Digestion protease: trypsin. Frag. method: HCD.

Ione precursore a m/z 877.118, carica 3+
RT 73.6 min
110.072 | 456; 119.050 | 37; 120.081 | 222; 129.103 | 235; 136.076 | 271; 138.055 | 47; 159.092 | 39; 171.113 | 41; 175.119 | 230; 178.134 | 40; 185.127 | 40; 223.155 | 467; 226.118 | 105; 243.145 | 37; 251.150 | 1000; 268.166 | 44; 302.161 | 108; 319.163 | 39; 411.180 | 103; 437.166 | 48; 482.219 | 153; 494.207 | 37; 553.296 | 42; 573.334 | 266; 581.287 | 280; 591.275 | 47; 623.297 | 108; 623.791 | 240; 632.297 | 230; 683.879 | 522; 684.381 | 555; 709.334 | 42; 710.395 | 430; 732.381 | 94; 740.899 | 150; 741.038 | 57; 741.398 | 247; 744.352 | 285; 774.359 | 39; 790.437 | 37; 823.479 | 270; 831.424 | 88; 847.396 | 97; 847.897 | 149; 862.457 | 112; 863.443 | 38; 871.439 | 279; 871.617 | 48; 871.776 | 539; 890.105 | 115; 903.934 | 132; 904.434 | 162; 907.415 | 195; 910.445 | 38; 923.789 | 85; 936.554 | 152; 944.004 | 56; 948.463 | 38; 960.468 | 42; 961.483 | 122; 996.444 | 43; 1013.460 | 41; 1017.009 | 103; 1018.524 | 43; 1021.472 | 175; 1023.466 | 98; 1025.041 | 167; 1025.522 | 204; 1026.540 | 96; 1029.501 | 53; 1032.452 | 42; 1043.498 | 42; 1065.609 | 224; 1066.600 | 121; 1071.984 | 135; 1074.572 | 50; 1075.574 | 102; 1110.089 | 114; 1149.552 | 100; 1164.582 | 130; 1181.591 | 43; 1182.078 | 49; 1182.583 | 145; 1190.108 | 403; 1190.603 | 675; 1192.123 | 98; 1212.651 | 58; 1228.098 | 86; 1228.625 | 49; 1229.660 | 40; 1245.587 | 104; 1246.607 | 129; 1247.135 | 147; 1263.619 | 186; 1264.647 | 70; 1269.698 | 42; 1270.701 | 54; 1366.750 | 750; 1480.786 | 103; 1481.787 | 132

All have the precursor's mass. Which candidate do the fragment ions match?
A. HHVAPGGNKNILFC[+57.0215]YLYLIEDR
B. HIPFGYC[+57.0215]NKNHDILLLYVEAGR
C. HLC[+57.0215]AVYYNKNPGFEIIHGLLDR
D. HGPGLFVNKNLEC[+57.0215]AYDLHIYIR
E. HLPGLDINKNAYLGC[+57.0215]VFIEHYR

C: HLC[+57.0215]AVYYNKNPGFEIIHGLLDR. Count of matched b and y ions: 2 for A, 4 for B, 29 for C, 3 for D and 4 for E.

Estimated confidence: 99%
Annotation: 175.12 = y1, 573.33 = y5, 710.40 = y6, 823.48 = y7, 936.55 = y8, 1065.61 = y9, 1269.70 = y11, 1366.75 = y12, 683.88 = y12 2+, 1480.79 = y13, 740.90 = y13 2+, 1025.04 = y17 2+, 1074.57 = y18 2+, 1110.09 = y19 2+, 1190.11 = y20 2+, 251.15 = b2, 411.18 = b3, 482.22 = b4, 581.29 = b5, 744.35 = b6, 907.42 = b7, 1021.47 = b8, 1149.55 = b9, 632.30 = b10 2+, 709.33 = b12 2+, 847.40 = b14 2+, 903.93 = b15 2+, 960.47 = b16 2+, 1228.10 = b21 2+, 732.38 = y13-NH3 2+, 1181.59 = y20-NH3 2+, 1245.59 = b10-H2O, 623.30 = b10-H2O 2+, 623.79 = b10-NH3 2+, 774.36 = b13-NH3 2+, 223.16 = a2, 553.30 = a5, 871.44 = precursor-NH3 3+, 171.11 = internal AV, 243.15 = internal NK, 494.21 = internal C[+57.0215]AVY, 110.07 = H immonium, 120.08 = F immonium, 136.08 = Y immonium, 684.38 = y12 2+ 13C, 741.40 = y13 2+ 13C, 847.90 = b14 2+ 13C, 871.78 = precursor-NH3 3+ 13C, 904.43 = b15 2+ 13C, 1190.60 = y20 2+ 13C, 1270.70 = y11 13C, 1481.79 = y13 13C